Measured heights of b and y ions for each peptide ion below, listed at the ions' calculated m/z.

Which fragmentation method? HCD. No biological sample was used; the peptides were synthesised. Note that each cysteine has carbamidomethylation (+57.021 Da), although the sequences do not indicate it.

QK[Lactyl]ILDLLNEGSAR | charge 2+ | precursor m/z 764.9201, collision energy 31
MZ=1400.774|INT=1 (y12); MZ=1200.658|INT=76 (y11); MZ=1087.574|INT=100 (y10); MZ=974.490|INT=86 (y9); MZ=859.463|INT=85 (y8);
MZ=746.379|INT=63 (y7); MZ=670.377|INT=9 (b5); MZ=633.295|INT=61 (y6); MZ=598.830|INT=1 (b10++); MZ=570.319|INT=3 (b9++);
MZ=555.350|INT=4 (b4); MZ=544.291|INT=2 (y10++); MZ=519.252|INT=12 (y5); MZ=442.266|INT=34 (b3); MZ=430.235|INT=4 (y8++);
MZ=390.210|INT=30 (y4); MZ=333.188|INT=6 (y3); MZ=329.182|INT=81 (b2); MZ=246.156|INT=6 (y2); MZ=175.119|INT=25 (y1)

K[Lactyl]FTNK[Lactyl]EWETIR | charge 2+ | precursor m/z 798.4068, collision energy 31
MZ=1421.695|INT=2 (b10); MZ=1395.690|INT=30 (y10); MZ=1308.611|INT=1 (b9); MZ=1248.622|INT=95 (y9); MZ=1207.563|INT=2 (b8);
MZ=1147.574|INT=48 (y8); MZ=1033.531|INT=36 (y7); MZ=892.441|INT=2 (b6); MZ=833.415|INT=56 (y6); MZ=763.398|INT=17 (b5);
MZ=704.373|INT=46 (y5); MZ=624.815|INT=5 (y9++); MZ=563.282|INT=12 (b4); MZ=518.293|INT=51 (y4); MZ=517.269|INT=10 (y7++);
MZ=449.239|INT=22 (b3); MZ=417.211|INT=5 (y6++); MZ=389.251|INT=38 (y3); MZ=348.192|INT=52 (b2); MZ=288.203|INT=12 (y2);
MZ=175.119|INT=100 (y1)

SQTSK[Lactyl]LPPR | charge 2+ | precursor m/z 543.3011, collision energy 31
MZ=870.504|INT=57 (y7); MZ=769.457|INT=46 (y6); MZ=717.378|INT=7 (b6); MZ=682.425|INT=14 (y5); MZ=604.294|INT=4 (b5);
MZ=499.785|INT=5 (y8++); MZ=482.309|INT=31 (y4); MZ=435.756|INT=1 (y7++); MZ=404.178|INT=4 (b4); MZ=385.232|INT=5 (y6++);
MZ=369.224|INT=100 (y3); MZ=317.146|INT=10 (b3); MZ=272.172|INT=19 (y2); MZ=216.098|INT=42 (b2); MZ=175.119|INT=56 (y1)

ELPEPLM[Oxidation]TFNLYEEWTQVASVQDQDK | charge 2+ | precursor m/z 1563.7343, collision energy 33
MZ=1404.675|INT=33 (y12); MZ=1218.596|INT=53 (y11); MZ=989.490|INT=26 (y9); MZ=890.421|INT=74 (y8); MZ=819.384|INT=100 (y7);
MZ=732.352|INT=49 (y6); MZ=633.284|INT=63 (y5); MZ=505.225|INT=43 (y4); MZ=390.198|INT=30 (y3); MZ=262.140|INT=24 (y2);
MZ=147.113|INT=35 (y1)

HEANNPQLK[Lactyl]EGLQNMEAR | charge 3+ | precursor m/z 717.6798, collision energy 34
MZ=1488.748|INT=1 (y12); MZ=1403.691|INT=2 (b12); MZ=1360.689|INT=29 (y11); MZ=1290.607|INT=6 (b11); MZ=1247.605|INT=53 (y10);
MZ=1233.586|INT=4 (b10); MZ=1104.543|INT=8 (b9); MZ=1047.489|INT=95 (y9); MZ=918.446|INT=100 (y8); MZ=904.427|INT=47 (b8);
MZ=861.425|INT=16 (y7); MZ=823.400|INT=2 (b14++); MZ=793.404|INT=2 (y13++); MZ=791.343|INT=40 (b7); MZ=748.341|INT=44 (y6);
MZ=663.284|INT=6 (b6); MZ=645.807|INT=1 (b11++); MZ=624.306|INT=1 (y10++); MZ=620.282|INT=36 (y5); MZ=617.297|INT=1 (b10++);
MZ=566.232|INT=95 (b5); MZ=552.775|INT=3 (b9++); MZ=524.248|INT=1 (y9++); MZ=506.239|INT=14 (y4); MZ=452.717|INT=4 (b8++);
MZ=452.189|INT=16 (b4); MZ=396.175|INT=6 (b7++); MZ=375.199|INT=15 (y3); MZ=374.674|INT=1 (y6++); MZ=338.146|INT=6 (b3);
MZ=332.146|INT=30 (b6++); MZ=283.620|INT=2 (b5++); MZ=267.109|INT=19 (b2); MZ=246.156|INT=28 (y2); MZ=175.119|INT=19 (y1)

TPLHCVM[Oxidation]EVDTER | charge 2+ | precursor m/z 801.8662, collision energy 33
MZ=994.451|INT=49 (y8); MZ=895.383|INT=23 (y7); MZ=748.347|INT=40 (y6); MZ=619.305|INT=23 (y5); MZ=520.236|INT=12 (y4);
MZ=449.251|INT=44 (b4); MZ=405.209|INT=100 (y3); MZ=312.192|INT=22 (b3); MZ=304.162|INT=12 (y2); MZ=199.108|INT=53 (b2);
MZ=175.119|INT=88 (y1)

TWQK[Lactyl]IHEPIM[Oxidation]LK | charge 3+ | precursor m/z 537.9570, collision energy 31
MZ=1196.671|INT=5 (y9); MZ=996.555|INT=6 (y8); MZ=883.471|INT=25 (y7); MZ=866.452|INT=3 (b6); MZ=755.908|INT=12 (y11++);
MZ=746.412|INT=41 (y6); MZ=729.393|INT=7 (b5); MZ=662.868|INT=54 (y10++); MZ=617.369|INT=92 (y5); MZ=616.309|INT=7 (b4);
MZ=603.319|INT=4 (b9++); MZ=598.839|INT=27 (y9++); MZ=498.781|INT=3 (y8++); MZ=498.251|INT=2 (b7++); MZ=442.239|INT=39 (y7++);
MZ=433.730|INT=1 (b6++); MZ=416.193|INT=19 (b3); MZ=407.232|INT=22 (y3); MZ=373.709|INT=2 (y6++); MZ=309.188|INT=9 (y5++);
MZ=308.658|INT=2 (b4++); MZ=288.134|INT=100 (b2); MZ=260.197|INT=29 (y2); MZ=147.113|INT=75 (y1)